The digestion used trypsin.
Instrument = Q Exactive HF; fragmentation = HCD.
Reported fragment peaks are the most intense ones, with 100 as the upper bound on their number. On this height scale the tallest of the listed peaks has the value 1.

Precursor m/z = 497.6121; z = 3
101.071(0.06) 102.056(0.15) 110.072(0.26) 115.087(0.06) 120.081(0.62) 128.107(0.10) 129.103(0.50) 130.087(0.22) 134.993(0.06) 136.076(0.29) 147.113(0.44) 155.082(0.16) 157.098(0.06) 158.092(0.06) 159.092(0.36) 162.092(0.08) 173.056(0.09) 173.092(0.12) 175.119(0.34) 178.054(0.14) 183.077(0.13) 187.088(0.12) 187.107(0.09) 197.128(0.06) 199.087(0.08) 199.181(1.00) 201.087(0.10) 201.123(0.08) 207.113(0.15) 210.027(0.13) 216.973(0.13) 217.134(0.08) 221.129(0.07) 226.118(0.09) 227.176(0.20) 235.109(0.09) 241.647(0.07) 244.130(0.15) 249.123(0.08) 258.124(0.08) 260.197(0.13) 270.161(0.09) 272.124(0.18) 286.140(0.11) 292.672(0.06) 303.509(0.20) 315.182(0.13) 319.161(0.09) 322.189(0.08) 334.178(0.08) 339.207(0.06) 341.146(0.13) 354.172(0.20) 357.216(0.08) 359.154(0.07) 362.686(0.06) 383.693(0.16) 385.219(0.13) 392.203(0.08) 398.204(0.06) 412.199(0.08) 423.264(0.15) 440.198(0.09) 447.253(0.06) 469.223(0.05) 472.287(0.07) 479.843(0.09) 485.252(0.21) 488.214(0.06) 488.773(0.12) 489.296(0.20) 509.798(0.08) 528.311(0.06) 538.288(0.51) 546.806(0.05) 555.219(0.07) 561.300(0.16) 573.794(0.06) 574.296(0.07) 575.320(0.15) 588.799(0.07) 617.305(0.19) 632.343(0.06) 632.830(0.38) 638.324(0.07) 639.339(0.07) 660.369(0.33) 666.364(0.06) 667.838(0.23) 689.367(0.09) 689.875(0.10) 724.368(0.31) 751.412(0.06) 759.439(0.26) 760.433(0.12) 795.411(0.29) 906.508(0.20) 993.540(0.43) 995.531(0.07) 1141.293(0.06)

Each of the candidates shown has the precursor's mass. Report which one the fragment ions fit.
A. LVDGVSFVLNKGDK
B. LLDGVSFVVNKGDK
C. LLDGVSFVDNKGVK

The answer is LLDGVSFVVNKGDK, option B. The counts of b and y ions that match are 5 for A, 13 for B and 10 for C.

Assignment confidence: 0.99
Ion assignments:
- y1, 147.113
- y3, 319.161
- y4, 447.253
- y5, 561.300
- y6, 660.369
- y7, 759.439
- y8, 906.508
- y9, 993.540
- y10^2, 546.806
- y11^2, 575.320
- y12^2, 632.830
- y13^2, 689.367
- b2, 227.176
- y1-H2O, 129.103
- y1-NH3, 130.087
- y2-H2O, 244.130
- y10-NH3^2, 538.288
- a2, 199.181
- internal DGV, 272.124
- internal LDG, 286.140
- internal VSF, 334.178
- immonium F, 120.081
- y13^2 isotope, 689.875